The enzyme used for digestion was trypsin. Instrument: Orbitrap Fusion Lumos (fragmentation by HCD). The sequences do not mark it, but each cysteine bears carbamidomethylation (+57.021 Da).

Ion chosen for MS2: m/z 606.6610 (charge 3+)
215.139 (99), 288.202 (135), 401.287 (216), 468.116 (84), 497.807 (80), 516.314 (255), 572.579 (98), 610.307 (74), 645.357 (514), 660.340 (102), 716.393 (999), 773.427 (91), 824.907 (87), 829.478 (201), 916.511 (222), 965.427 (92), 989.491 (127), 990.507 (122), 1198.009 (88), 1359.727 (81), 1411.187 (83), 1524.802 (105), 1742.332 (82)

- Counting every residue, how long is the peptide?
  Peptide length = 16 residues.

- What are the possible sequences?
  LKEGMTLESLAEDLLR (confident, 99%)

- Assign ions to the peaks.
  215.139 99 internal TL
288.202 135 y2
401.287 216 y3
468.116 84 unassigned
497.807 80 unassigned
516.314 255 y4
572.579 98 unassigned
610.307 74 unassigned
645.357 514 y5
660.340 102 b6
716.393 999 y6
773.427 91 b7
824.907 87 unassigned
829.478 201 y7
916.511 222 y8
965.427 92 unassigned
989.491 127 b9
990.507 122 unassigned
1198.009 88 unassigned
1359.727 81 unassigned
1411.187 83 unassigned
1524.802 105 unassigned
1742.332 82 unassigned

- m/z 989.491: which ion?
  m/z 989.491 = b9; the first 9 residues (LKEGMTLES), charge 1+.